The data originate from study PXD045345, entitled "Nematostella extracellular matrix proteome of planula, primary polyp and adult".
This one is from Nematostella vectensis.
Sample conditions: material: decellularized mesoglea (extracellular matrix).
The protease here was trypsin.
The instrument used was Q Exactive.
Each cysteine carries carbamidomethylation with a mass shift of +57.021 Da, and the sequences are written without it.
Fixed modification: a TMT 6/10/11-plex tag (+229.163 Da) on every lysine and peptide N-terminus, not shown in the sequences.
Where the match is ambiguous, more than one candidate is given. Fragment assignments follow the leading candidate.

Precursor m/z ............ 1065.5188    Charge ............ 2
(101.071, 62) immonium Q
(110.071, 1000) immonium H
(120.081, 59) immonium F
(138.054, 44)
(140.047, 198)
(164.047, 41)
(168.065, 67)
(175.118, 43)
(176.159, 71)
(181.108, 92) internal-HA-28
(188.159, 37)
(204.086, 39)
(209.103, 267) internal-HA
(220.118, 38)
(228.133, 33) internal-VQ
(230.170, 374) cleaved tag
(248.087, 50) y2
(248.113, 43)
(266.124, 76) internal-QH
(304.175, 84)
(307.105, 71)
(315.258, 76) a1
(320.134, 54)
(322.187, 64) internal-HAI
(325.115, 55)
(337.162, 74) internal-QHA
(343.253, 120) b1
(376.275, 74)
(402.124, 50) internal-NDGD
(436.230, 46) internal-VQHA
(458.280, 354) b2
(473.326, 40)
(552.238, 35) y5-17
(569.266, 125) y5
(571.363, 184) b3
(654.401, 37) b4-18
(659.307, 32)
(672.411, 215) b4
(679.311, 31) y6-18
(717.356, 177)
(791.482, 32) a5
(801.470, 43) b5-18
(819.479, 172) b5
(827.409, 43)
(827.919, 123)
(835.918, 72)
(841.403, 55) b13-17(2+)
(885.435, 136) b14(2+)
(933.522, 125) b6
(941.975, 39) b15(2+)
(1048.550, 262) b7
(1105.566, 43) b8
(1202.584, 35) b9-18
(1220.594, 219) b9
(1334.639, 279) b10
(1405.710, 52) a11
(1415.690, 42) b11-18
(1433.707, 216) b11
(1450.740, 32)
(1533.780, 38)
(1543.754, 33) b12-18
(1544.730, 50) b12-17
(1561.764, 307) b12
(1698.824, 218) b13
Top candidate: IDITFNDGDNVQHAIND, 99%
PTMs: only the fixed ones
Mass error: +0.1 ppm
Bonds covered: 15 of 16
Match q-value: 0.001
Protein: Tudor domain-containing protein (NEMVEDRAFT_v1g247841, A7SWQ8)
Precursor neutral mass: 2129.023 Da
Peptide ends: one end was not made by the enzyme
Order taken from the database: N16-D17